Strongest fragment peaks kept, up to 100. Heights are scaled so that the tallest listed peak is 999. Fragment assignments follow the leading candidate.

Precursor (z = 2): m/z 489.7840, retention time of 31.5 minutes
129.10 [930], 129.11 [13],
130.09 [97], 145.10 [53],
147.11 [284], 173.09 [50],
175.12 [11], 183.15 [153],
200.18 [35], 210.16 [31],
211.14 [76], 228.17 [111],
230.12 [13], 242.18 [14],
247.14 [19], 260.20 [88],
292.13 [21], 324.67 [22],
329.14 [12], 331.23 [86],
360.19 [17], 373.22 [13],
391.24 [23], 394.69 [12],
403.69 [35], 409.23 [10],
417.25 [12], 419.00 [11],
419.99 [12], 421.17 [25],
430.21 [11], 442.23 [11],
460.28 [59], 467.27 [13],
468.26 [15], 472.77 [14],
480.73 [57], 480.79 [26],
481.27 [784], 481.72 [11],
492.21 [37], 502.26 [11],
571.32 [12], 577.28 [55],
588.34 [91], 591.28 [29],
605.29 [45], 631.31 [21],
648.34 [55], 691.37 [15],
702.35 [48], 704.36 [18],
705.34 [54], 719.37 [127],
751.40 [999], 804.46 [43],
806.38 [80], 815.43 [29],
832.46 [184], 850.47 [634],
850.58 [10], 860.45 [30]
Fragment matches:
y1-H2O	129.10
y1-NH3	130.09
y1	147.11
a2	200.18
b2-H2O	210.16
b2-NH3	211.14
b2	228.17
y2-H2O	242.18
y2	260.20
internal-YQ	292.13
b5 2+	324.67
internal-QEA	329.14
y3	331.23
b6 2+	360.19
b3-H2O	373.22
b3	391.24
internal-YQE	421.17
internal-QEAL	442.23
y4	460.28
prec-NH3 2+	481.27
internal-YQEA	492.21
b4-NH3	502.26
y5	588.34
b5-NH3	631.31
b5	648.34
a6	691.37
b6-NH3	702.35
b6	719.37
y6	751.40
a7	804.46
b7-NH3	815.43
b7	832.46
y7	850.47
Interpretation: KVYQEALK
Confidence in the match: firm, 99%
Chemical formula: C45H75N11O13; Calculated monoisotopic mass: 977.5546 Da; Mass error: -1.2 ppm; Intensity explained: 85%; Bonds covered: 7 of 7; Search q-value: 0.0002
Apparently also in the isolation window: TATQC[+57.0215]LER (2+, m/z 489.74): b2 173.09, y1 175.12, y3 417.25, y4 577.28, y5 705.34, y6 806.38

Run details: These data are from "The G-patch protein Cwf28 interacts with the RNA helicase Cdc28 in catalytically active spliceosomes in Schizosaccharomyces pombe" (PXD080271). The sample originates from Schizosaccharomyces pombe. Conditions of this sample: strain: h- cwf28-TAP::KanMX4; genotype: Cwf28 C-terminally TAP-tagged; material: tandem affinity purification eluate from cells; treatment: bait: Cwf28-TAP; medium: YE + 5S, 32 °C; extract: tandem affinity purification, tryptic digest. Proteolysis was carried out with trypsin. Instrument: LTQ Orbitrap Elite; fragmentation: HCD.